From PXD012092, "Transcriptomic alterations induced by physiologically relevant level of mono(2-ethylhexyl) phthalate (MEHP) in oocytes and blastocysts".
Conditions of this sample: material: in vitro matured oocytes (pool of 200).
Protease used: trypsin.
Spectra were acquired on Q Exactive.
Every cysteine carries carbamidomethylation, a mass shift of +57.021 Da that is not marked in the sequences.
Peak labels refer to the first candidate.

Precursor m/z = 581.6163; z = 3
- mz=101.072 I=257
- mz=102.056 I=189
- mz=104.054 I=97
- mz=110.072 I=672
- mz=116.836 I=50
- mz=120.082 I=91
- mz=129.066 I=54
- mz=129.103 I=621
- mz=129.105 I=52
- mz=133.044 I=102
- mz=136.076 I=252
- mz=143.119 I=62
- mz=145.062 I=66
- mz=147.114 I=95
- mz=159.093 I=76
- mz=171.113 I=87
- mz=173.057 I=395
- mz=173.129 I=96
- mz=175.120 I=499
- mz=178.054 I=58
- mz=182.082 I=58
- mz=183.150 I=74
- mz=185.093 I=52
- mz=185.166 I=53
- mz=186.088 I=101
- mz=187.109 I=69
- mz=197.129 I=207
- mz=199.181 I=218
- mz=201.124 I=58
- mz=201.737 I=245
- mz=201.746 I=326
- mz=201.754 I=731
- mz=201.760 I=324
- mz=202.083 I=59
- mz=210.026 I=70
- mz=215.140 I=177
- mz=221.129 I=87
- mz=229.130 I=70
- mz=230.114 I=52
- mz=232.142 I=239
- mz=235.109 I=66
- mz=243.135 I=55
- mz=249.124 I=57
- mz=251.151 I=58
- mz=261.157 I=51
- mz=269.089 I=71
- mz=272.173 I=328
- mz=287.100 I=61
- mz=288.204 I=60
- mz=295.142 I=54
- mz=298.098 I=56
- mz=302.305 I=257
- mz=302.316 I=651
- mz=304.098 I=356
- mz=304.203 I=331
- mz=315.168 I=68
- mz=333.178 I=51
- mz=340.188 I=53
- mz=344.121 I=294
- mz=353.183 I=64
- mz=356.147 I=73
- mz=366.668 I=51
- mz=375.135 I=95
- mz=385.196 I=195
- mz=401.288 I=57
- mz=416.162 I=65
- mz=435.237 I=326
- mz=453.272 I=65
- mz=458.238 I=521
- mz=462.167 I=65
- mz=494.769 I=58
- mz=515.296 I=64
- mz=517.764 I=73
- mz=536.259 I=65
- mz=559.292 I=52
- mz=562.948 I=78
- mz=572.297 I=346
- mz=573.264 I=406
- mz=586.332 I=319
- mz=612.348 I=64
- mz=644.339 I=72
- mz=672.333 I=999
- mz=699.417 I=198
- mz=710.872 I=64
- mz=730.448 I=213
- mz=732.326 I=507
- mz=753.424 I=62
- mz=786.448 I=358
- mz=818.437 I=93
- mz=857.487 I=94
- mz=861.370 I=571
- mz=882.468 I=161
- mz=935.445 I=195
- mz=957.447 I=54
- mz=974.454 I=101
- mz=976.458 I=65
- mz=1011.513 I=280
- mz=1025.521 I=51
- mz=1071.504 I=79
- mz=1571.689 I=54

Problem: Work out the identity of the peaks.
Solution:
672.333 b6+
110.072 H immonium
861.370 y6+
732.326 y5+
175.120 y1+
573.264 b5+
572.297 y4+
272.173 y2+
435.237 y3+
1011.513 b9+
136.076 Y immonium
385.196 b7++
102.056 E immonium
882.468 b8+
133.044 C(cam) immonium
974.454 y7+
1071.504 y8+
644.339 a6+
536.259 y8++
340.188 int PIE
366.668 y5++

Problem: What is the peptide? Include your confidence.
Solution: TN(deam)RAEVPIECHYPR
Confidence: 95%